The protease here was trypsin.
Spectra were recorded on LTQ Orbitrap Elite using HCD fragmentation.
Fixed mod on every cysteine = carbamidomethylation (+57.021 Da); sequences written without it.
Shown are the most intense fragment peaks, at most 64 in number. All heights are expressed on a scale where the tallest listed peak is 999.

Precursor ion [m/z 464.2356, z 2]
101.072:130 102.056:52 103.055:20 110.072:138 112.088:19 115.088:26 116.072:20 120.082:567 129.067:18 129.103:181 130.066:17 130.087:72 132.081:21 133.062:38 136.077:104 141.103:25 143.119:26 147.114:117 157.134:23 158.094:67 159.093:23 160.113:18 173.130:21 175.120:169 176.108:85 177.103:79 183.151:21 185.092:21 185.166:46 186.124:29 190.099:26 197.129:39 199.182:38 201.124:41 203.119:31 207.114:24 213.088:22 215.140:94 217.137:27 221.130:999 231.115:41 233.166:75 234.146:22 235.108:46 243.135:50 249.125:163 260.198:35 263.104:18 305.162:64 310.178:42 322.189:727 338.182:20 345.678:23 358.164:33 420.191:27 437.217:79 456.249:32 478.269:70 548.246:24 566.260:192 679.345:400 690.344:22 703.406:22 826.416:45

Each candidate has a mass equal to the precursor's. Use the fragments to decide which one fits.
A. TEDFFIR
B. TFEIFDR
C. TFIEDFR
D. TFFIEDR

Which one? C, TFIEDFR. Matched ions (b and y): 2 for A, 5 for B, 7 for C and 4 for D.

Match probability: 0.99
Annotation: 102.056: immonium E, 112.088: immonium R-NH3, 120.082: immonium F, 158.094: y1-NH3, 175.120: y1, 215.140: int IE-CO, 221.130: a2, 231.115: b2-H2O, 235.108: int DF-CO, 243.135: int IE, 249.125: b2, 263.104: int DF, 305.162: y2-NH3, 322.189: y2, 358.164: int IED, 420.191: y3-NH3, 437.217: y3, 548.246: y4-H2O, 566.260: y4, 679.345: y5, 826.416: y6